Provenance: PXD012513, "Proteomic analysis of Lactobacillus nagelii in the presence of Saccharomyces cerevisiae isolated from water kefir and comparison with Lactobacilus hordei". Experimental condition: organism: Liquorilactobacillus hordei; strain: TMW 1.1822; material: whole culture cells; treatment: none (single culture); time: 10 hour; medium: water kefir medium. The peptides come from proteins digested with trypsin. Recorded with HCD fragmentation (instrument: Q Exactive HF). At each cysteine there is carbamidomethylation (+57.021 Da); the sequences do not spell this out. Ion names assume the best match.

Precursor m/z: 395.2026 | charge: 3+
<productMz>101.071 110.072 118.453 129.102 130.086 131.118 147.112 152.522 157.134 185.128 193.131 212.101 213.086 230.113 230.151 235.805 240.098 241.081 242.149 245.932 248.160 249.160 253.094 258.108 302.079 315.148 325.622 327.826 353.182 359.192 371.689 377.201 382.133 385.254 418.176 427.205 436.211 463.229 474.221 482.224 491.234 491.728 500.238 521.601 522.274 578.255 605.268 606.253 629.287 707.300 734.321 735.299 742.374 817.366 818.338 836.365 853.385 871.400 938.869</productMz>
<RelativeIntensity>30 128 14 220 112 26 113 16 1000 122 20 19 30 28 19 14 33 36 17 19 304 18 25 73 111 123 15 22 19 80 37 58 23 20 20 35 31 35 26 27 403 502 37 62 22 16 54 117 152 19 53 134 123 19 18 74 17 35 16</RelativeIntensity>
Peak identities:
- imm. Q, 101.071
- imm. H, 110.072
- y1-H2O, 129.102
- y1-NH3, 130.086
- y1, 147.112
- a2, 157.134
- b2, 185.128
- int(QE-CO), 230.113
- y2-H2O, 230.151
- int(QE-H2O), 240.098
- int(IQ), 242.149
- y2, 248.160
- int(HD), 253.094
- int(QE), 258.108
- y5^2, 315.148
- y3-H2O, 359.192
- y6^2, 371.689
- y3, 377.201
- int(HDE), 382.133
- y7-H2O^2, 427.205
- y7^2, 436.211
- y4-H2O, 474.221
- y8-H2O^2, 491.234
- y8-NH3^2, 491.728
- y8^2, 500.238
- y5, 629.287
- y6, 742.374
Assignment: AIQELHDETK (0.99)
PTMs: none
Elemental formula: C50H82N14O19
Share of listed intensity explained: 77%
Cleavages seen: 7 of 9
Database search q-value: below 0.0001
Taxon: Liquorilactobacillus hordei
Observed mass: 1182.586 Da